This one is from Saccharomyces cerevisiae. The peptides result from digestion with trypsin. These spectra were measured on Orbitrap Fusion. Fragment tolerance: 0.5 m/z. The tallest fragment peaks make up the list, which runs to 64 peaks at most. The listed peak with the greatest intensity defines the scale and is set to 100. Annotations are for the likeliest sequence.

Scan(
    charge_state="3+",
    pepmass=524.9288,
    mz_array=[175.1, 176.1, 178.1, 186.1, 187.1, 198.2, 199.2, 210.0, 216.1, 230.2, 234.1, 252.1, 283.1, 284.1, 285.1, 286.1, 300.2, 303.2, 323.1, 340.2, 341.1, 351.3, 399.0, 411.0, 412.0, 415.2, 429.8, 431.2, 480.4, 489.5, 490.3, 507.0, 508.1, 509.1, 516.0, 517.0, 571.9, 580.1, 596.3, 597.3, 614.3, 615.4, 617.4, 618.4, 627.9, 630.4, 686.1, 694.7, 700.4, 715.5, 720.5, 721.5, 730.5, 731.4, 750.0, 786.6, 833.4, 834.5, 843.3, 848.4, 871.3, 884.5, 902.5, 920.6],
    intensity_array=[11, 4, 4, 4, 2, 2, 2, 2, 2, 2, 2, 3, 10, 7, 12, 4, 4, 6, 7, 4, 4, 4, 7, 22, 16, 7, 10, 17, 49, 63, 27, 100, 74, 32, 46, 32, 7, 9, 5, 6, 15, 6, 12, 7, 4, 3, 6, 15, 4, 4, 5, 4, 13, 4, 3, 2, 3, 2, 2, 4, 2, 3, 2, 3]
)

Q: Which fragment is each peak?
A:
mz,ion
175.1,y1 +R
303.2,y2 +Q
431.2,y3 +Q
617.4,y4 +E(+57.02)
730.5,y5 +L
429.8,y6++ +Q
480.4,y7++ +T
580.1,y9++ +AQ
630.4,y10++ +T
694.7,y11++ +Q
186.1,b2 +GQ
415.2,b4 +QT
614.3,b6 +AQ
715.5,b7 +T
843.3,b8 +Q
285.1,y2-H2O
596.3,b6-H2O
615.4,b6 isotope
731.4,y5 isotope

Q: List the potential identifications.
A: GQQTAQTQLE(+57.02)QQR, 90%

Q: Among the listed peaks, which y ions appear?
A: y1, y2, y3, y4, y5, y6, y7, y9, y10 and y11.

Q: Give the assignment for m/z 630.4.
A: m/z 630.4 is due to y10++, that is, the last 10 residues (TAQTQLEQQR), charge 2+.